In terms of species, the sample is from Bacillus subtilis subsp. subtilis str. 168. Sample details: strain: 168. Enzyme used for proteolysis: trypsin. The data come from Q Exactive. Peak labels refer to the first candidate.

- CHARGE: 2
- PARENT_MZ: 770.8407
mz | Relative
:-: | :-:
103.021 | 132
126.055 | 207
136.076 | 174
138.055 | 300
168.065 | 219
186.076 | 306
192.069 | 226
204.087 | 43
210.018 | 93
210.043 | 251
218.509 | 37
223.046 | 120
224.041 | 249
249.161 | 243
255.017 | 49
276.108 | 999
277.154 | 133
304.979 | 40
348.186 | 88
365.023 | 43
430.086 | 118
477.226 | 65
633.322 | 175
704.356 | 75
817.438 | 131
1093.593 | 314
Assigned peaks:
633.322: y5+
704.356: y6+
Possible peptides:
1. DTFGEGETAAFHMK (confidence 0.60)